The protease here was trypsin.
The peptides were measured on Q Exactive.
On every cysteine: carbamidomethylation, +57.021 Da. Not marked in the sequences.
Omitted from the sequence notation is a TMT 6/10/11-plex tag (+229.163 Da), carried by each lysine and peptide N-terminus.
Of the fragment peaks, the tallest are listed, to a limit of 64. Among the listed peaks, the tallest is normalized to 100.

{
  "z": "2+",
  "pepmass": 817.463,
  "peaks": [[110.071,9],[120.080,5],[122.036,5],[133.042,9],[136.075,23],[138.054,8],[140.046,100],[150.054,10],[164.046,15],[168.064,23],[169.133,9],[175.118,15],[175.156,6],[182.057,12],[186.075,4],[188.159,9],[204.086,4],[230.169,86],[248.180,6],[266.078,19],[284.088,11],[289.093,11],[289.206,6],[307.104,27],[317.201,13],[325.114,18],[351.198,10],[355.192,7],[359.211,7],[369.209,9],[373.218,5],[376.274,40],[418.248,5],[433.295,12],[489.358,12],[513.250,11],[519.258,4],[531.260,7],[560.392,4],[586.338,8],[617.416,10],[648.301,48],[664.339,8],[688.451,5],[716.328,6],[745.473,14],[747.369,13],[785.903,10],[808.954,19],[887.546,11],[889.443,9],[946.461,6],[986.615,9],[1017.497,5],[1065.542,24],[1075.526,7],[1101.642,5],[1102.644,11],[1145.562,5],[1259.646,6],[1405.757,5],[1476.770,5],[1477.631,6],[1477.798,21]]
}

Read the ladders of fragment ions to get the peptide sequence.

Given a precursor m/z of 817.463 and a charge of 2+, the neutral mass equals 1632.911 Da.

y series, read from the C-terminus, beginning at water plus a proton (19.018):
y1 376.274: +357.256 = K(+229.16)
y2 489.358: +113.084 = L/I
y3 560.392: +71.034 = A
y4 617.416: +57.024 = G
y5 688.451: +71.035 = A
y6 745.473: +57.022 = G
y8 887.546: +142.073 = tentatively A + A
y9 986.615: +99.069 = V
y10 1101.642: +115.027 = D
Delta mass, final y ion to intact peptide (MH+): 532.28 = an unassigned stretch

b ladder, read from the N-terminal end, beginning with a proton (1.007):
b1 317.201: +316.194 = S with the terminal +229.16
b2 418.248: +101.047 = T
b4 648.301: +230.053 = tentatively D + D
b5 747.369: +99.068 = V
b7 889.443: +142.074 = tentatively A + A
b8 946.461: +57.018 = G
b9 1017.497: +71.036 = A
b? 1145.562: +128.065 = tentatively Q, or A + G, order unknown
What is left from the last b ion to MH+ less water: 470.35 = tentatively K(+229.16) + L/I, order unknown

The complement of y 1101.642 lies 115.04 from b 418.248: D

That gives STDDV{142.074}GAGALK; these steps do not settle the rest. Any L could be I.

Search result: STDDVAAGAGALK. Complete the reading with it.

142.074: AA, 142.074 by calculation
The whole peptide comes to 1632.909 Da, against 1632.911 measured.

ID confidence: high
Fragment ions: y1 = 376.274; y2 = 489.358; y3 = 560.392; y4 = 617.416; y5 = 688.451; y6 = 745.473; y8 = 887.546; y9 = 986.615; y10 = 1101.642; b1 = 317.201; b2 = 418.248; b4 = 648.301; b5 = 747.369; b7 = 889.443; b8 = 946.461; b9 = 1017.497; b11 = 1145.562; a1 = 289.206; tag ion = 230.169